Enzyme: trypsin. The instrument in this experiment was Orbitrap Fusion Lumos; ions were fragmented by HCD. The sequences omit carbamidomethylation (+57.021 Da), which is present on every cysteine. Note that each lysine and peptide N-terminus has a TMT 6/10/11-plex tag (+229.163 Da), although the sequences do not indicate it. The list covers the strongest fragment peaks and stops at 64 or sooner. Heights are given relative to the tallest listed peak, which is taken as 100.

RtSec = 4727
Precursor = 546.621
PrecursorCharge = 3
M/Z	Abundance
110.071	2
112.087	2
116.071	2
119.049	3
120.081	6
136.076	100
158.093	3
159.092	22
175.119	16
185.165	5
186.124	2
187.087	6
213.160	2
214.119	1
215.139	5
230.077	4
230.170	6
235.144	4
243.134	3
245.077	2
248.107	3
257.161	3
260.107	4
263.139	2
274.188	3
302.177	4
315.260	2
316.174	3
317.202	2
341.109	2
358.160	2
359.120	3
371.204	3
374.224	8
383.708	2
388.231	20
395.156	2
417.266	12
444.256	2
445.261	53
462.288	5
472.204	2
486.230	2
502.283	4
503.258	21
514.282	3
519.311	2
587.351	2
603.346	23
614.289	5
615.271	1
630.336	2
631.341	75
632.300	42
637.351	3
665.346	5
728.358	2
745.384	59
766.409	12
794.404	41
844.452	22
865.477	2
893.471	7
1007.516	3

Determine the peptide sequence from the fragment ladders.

The precursor ion at m/z 546.621 carries charge 3+, so its neutral mass is 1636.841 Da.

y series, reading in from the C-terminus, initial value water plus a proton (19.018):
y1 175.119: +156.101 = R
y2 274.188: +99.069 = V
y3 388.231: +114.043 = N
y4 503.258: +115.027 = D
y5 632.300: +129.042 = E
y6 745.384: +113.084 = L/I
y7 844.452: +99.068 = V
y8 1007.516: +163.064 = Y
Remainder from the last y ion to MH+: 630.33 = unidentified residues

b series, reading in from the N-terminus, initial value a proton (1.007):
b1 317.202: +316.195 = S with the terminal +229.16
b2 374.224: +57.022 = G
b3 445.261: +71.037 = A
b4 631.341: +186.080 = W
b5 794.404: +163.063 = Y
b6 893.471: +99.067 = V

Matched to SGAWYVLEDNVR, 1636.841 Da calc. Caveat: nothing in these steps tells L from I.

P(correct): 0.99
Annotated peaks: 175.119 (y1); 274.188 (y2); 388.231 (y3); 503.258 (y4); 632.300 (y5); 745.384 (y6); 844.452 (y7); 1007.516 (y8); 317.202 (b1); 374.224 (b2); 445.261 (b3); 631.341 (b4); 794.404 (b5); 893.471 (b6); 158.093 (y1-NH3); 257.161 (y2-NH3); 371.204 (y3-NH3); 486.230 (y4-NH3); 614.289 (y5-H2O); 615.271 (y5-NH3); 728.358 (y6-NH3); 417.266 (a3); 603.346 (a4); 766.409 (a5); 865.477 (a6); 185.165 (internal-VL-CO); 186.124 (internal-NV-CO); 213.160 (internal-VL); 214.119 (internal-NV); 215.139 (internal-LE-CO); 230.077 (internal-DN); 235.144 (internal-YV-CO); 243.134 (internal-LE); 245.077 (internal-ED); 263.139 (internal-YV); 341.109 (internal-EDN-H2O); 358.160 (internal-LED); 359.120 (internal-EDN); 472.204 (internal-LEDN); 112.087 (immonium R-NH3); 136.076 (immonium Y); 159.092 (immonium W); 230.170 (intact tag)